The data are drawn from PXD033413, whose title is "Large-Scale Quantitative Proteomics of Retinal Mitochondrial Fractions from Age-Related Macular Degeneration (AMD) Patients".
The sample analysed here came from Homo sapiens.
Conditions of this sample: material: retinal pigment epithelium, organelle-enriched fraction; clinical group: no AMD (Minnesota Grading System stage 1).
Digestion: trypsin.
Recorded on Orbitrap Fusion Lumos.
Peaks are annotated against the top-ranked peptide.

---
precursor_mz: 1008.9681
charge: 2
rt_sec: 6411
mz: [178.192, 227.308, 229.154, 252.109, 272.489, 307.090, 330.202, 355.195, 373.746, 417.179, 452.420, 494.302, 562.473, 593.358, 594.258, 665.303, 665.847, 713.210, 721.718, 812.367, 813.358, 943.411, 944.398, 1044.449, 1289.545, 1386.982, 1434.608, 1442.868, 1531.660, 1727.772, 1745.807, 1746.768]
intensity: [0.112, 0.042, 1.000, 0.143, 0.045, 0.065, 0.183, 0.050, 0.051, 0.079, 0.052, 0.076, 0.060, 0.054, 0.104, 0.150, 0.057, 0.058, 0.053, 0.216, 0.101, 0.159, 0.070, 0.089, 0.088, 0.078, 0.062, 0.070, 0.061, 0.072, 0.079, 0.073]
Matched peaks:
229.154: y2
252.109: b3
330.202: y3
594.258: b6
665.303: b7
812.367: b8
943.411: b9
1044.449: b10
Matches: {"GGHINDAFMTEDER[Deamidated]LTPL": "90%"}
Modifications: citrullination on R14; Elemental formula: C86H133N23O31S; Theoretical neutral mass: 2015.9259 Da; Share of listed intensity explained: 56%; Species: Homo sapiens; Order not shown by the fragments: G1-H3, I4-D6, E11-L15, P17-L18